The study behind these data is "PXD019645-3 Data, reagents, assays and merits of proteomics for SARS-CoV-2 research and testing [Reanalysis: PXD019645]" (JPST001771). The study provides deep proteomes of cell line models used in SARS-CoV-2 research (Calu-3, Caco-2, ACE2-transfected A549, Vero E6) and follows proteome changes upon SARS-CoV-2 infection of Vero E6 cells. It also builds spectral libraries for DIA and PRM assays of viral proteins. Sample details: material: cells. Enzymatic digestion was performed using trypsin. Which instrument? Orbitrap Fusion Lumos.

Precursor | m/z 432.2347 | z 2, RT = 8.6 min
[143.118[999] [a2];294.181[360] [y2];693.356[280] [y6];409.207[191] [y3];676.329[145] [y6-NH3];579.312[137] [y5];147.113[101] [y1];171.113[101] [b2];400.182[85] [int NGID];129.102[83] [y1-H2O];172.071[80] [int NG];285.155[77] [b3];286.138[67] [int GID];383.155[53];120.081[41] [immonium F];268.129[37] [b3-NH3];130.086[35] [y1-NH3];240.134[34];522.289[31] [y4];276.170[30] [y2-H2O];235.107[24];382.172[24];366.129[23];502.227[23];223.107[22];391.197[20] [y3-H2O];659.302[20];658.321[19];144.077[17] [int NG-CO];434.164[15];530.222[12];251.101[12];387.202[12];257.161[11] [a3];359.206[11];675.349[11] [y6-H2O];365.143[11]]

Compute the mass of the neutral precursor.
862.455 Da, where the mass equals 2 times (m/z − 1.00728).

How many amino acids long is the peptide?
A total of 8 residues.

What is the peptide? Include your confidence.
GINGIDFK
Confidence: high, 99%

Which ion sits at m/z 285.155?
At m/z 285.155 the ion is b3, which denotes the first 3 residues (GIN), charge 1+.

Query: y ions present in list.
y1, y2, y3, y4, y5 and y6.

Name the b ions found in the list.
b2 and b3.

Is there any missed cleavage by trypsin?
There are none.